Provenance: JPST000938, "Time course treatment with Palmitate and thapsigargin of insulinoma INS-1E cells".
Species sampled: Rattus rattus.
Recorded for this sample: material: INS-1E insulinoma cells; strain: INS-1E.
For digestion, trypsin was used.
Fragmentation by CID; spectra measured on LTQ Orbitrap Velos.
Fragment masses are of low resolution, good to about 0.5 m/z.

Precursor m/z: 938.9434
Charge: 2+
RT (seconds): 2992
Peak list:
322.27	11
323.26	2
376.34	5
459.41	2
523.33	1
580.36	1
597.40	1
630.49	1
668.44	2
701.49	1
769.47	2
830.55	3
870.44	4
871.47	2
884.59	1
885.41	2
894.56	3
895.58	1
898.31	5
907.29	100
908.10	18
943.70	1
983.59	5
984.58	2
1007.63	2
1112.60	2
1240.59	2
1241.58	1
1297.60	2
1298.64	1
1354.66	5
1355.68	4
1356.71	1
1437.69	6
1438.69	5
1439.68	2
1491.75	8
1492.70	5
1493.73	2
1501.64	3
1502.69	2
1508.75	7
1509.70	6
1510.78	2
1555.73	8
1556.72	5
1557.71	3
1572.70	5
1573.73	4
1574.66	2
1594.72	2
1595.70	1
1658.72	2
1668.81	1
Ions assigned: 322.27 [y(2) +FR]; 769.47 [y(6)]; 870.44 [y(7) +T]; 983.59 [y(8) +L]; 1112.60 [y(9) +E]; 1354.66 [y(13)]; 1501.64 [y(14) +M[Oxidation]]; 376.34 [b(1) +[iTRAQ8plex]-A]; 523.33 [b(2) +M[Oxidation]]; 894.56 [b(7)]; 1007.63 [b(8) +L]; 1555.73 [b(13)]; 871.47 [y(7) isotope]; 895.58 [b(7) isotope]; 984.58 [y(8) isotope]; 1355.68 [y(13) isotope]; 1502.69 [y(14) isotope]; 1556.72 [b(13) isotope]
Peptide call: [iTRAQ8plex]-AM[Oxidation]GGGAELTTAC[Carbamidomethyl]DFR - 0.99
Modifications: an iTRAQ 8-plex tag on the N-terminus, oxidation on M2 and carbamidomethylation on C12; Cleavages seen: 7 of 14; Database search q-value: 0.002; Measured neutral mass: 1875.872 Da